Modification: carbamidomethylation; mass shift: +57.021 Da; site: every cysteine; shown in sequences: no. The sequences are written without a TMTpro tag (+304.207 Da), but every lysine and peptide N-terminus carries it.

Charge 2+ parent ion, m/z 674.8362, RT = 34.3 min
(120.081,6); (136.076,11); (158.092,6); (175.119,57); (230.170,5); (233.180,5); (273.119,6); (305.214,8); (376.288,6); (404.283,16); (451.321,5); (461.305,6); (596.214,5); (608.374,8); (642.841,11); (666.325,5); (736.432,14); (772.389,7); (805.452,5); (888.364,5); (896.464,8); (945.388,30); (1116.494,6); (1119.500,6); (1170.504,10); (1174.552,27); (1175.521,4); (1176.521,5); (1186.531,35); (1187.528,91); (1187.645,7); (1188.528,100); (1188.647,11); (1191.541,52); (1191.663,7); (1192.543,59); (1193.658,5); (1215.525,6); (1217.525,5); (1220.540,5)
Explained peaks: 175.12: y1, 888.36: y6, 945.39: y7, 404.28: b1, 461.31: b2, 608.37: b3, 736.43: b4, 896.46: b5, 1174.55: b7, 158.09: y1-NH3, 273.12: y2-NH3, 596.21: y4-NH3, 376.29: a1, 666.33: precursor-NH3++, 120.08: immonium F, 136.08: immonium Y, 305.21: tag ion
Call: VGFQCYDR, 99%
Modifications: only the fixed ones
Elemental formula: C53[13C]7H90N14[15N]2O17S
Calculated mass: 1347.6566 Da
Precursor mass error: +0.9 ppm
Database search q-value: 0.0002
Observed mass: 1347.658 Da
Order taken from the database: Y6-D7

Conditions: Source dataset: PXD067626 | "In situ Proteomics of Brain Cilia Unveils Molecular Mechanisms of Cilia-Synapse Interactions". Biological source: Mus musculus. The enzyme used for digestion was trypsin. The experiment used HCD for fragmentation.